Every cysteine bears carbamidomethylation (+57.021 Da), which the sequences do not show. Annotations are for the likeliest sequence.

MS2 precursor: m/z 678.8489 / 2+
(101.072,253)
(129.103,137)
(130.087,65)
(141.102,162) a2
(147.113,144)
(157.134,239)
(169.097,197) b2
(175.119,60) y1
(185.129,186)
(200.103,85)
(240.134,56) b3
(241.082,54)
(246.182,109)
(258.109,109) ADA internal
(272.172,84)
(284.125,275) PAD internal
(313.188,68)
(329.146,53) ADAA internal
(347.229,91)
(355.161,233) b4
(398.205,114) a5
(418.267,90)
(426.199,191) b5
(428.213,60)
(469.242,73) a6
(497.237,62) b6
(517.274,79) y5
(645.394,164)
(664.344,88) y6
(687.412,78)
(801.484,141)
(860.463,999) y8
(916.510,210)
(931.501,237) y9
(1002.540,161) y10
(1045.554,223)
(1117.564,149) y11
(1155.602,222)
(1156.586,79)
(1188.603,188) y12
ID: APADAAPVFGPSTR, firm
Modified residues: none
Molecular formula: C60H93N17O19
Monoisotopic mass: 1355.6834 Da
Mass error: -0.1 ppm
Explained intensity: 56%
Bond coverage: 8 of 13
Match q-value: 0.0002
Neutral mass: 1355.683 Da
Order not fixed by the main ion series: A1-P2, P7-V8, G10-T13

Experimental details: Species sampled: Streptomyces rimosus subsp. rimosus. Experimental condition: material: cells. For digestion, trypsin was used. Analysis was carried out on Q Exactive HF. Fragments with a clear isotope pattern were recalculated as singly charged ions.